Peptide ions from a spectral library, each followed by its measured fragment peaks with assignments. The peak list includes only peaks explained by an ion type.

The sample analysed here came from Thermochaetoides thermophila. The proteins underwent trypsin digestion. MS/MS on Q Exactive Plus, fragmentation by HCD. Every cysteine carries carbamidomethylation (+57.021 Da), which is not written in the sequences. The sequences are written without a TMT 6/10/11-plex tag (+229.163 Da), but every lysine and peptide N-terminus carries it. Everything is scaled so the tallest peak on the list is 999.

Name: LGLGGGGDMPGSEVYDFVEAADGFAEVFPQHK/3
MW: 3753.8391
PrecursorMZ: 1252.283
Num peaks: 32
120.080 65 F immonium
136.075 54 Y immonium
229.118 38 int. EV
230.169 58 tag ion
279.097 41 int. YD
343.253 42 b1
369.726 88 y4 2+
371.155 111 int. PGSE
376.274 155 y1
426.163 37 int. YDF
443.260 47 y5 2+
470.223 71 int. PGSEV
513.329 157 y2
641.391 47 y3
694.879 39 y10 2+
738.444 600 y4
856.470 444 b8
885.511 293 y5
959.518 49 a9
984.577 126 y6
987.511 999 b9
1113.623 92 y7
1141.583 49 b11
1184.660 124 y8
1228.621 66 b12
1357.656 142 b13
1388.751 76 y10
1456.735 92 b14
1503.779 42 y11
1504.774 54 y11 13C
1645.849 36 y13
1646.862 46 y13 13C
Match confidence: 0.99